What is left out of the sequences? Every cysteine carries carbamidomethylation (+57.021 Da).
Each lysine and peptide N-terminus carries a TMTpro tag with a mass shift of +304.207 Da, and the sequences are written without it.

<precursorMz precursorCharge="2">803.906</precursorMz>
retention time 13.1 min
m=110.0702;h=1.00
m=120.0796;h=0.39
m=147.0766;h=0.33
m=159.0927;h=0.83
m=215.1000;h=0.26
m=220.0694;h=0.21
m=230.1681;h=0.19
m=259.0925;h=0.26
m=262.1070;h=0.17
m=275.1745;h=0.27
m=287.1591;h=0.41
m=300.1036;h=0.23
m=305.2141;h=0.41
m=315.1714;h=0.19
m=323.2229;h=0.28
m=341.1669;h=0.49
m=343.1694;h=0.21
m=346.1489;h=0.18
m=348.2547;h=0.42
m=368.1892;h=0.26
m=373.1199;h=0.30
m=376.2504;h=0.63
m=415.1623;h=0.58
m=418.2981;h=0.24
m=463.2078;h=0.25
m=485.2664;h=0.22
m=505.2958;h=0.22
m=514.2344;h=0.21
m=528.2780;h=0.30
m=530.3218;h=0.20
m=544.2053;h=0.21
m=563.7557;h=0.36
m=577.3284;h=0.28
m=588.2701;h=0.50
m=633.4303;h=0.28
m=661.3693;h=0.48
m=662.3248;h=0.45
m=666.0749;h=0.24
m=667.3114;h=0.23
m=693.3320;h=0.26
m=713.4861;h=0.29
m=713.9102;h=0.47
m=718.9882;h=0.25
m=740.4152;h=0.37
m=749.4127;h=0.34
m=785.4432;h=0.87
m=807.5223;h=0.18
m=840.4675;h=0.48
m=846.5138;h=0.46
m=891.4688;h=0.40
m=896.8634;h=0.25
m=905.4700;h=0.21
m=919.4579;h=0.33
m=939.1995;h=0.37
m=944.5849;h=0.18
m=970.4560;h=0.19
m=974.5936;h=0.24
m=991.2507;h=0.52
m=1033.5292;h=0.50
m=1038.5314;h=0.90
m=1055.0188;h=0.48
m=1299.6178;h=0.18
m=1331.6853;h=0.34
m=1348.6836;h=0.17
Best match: APGMEELIWEQ 50%
Peak annotations:
W immonium	159.0927
b1+	376.2504
b4+	661.3693
a1+	348.2547
cleaved tag	305.2141
b9+	1331.6853
y1+	147.0766
b6+	919.4579
y2-NH3+	259.0925
b3+	530.3218

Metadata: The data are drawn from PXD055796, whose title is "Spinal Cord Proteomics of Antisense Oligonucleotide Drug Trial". The sample material stems from Homo sapiens. Experimental condition: run type: fraction series; material: spinal cord tissue; extract: high-pH reversed-phase peptide fraction; fraction: 55. The digesting enzyme was trypsin. Fragmentation: HCD; instrument: Orbitrap Astral.